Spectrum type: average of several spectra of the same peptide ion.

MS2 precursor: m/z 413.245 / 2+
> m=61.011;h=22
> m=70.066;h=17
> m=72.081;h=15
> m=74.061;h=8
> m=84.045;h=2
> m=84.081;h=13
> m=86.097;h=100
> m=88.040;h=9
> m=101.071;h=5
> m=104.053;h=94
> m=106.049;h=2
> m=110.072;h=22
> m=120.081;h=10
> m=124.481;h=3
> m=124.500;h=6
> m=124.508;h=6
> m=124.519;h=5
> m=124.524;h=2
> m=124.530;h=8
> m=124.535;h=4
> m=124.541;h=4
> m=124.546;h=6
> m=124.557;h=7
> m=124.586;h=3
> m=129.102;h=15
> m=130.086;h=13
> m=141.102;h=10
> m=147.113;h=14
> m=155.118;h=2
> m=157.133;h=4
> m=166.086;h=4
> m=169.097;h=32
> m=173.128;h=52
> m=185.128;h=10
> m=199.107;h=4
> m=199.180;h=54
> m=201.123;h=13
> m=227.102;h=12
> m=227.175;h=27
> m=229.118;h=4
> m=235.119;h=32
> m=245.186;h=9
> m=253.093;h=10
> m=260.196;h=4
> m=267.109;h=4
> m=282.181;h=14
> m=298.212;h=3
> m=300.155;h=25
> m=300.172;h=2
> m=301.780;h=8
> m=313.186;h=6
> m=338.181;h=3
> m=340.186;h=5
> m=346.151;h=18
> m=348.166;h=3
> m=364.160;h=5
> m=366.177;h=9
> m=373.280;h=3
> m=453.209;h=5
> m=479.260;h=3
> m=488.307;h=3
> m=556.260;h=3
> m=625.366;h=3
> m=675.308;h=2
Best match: TVHDILK
Chance of being right: 0.99
Chemical formula: C37H64N10O11 | Intensity explained: 38% | Backbone bonds with an ion: 5 of 6 | Stretches of unproven order: T1-V2
Ion assignments:
72.081 immonium V
74.061 a1
84.081 immonium K-17
86.097 immonium L/I
88.040 immonium D
110.072 immonium H
129.102 y1-18
130.086 y1-17
147.113 y1
173.128 a2
201.123 b2
260.196 y2
313.186 y5^2
338.181 b3
366.177 int. HDI
373.280 y3
453.209 b4
479.260 int. HDIL
488.307 y4
625.366 y5

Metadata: This one is from Escherichia coli. Fragment ions were generated by HCD.